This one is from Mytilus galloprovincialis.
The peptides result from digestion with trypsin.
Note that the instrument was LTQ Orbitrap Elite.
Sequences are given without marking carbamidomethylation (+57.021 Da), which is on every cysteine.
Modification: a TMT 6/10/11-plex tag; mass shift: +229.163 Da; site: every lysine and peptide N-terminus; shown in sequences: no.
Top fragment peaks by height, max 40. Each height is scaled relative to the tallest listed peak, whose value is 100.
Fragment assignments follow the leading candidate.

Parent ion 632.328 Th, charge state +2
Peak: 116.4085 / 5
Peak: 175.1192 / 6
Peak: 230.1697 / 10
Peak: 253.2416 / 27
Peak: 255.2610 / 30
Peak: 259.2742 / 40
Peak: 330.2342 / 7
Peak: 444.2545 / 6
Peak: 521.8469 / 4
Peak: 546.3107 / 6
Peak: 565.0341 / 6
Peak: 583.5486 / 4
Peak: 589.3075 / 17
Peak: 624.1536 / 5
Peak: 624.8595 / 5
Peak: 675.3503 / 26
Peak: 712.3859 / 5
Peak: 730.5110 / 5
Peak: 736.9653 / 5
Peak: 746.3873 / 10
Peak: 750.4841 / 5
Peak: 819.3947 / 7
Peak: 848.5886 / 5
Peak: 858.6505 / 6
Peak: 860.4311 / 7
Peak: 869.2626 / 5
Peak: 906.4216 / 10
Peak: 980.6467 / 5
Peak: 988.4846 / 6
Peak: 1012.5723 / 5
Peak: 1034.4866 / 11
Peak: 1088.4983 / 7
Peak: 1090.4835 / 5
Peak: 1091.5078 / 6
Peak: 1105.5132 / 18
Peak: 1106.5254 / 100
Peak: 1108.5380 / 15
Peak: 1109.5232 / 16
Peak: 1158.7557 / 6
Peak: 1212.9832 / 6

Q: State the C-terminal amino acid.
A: Arginine, i.e. R.

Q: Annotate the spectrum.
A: 175.1192 y1; 230.1697 cleaved tag; 330.2342 a1; 546.3107 b3; 589.3075 y5; 675.3503 b4; 746.3873 b5; 819.3947 y7; 860.4311 b6; 906.4216 y8; 988.4846 b7

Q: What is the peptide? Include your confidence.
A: QSTEANQTR
Chance of being right: 99%

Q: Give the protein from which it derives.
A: Protein phosphatase 1 regulatory subunit 12B (MGAL_10B027054, A0A8B6GLS2), residues 379 to 387.

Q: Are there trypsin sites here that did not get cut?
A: Zero missed sites.

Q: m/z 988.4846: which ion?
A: m/z 988.4846 = b7; the first 7 residues (QSTEANQ), charge 1+.

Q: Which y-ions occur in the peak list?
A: y1, y5, y7 and y8.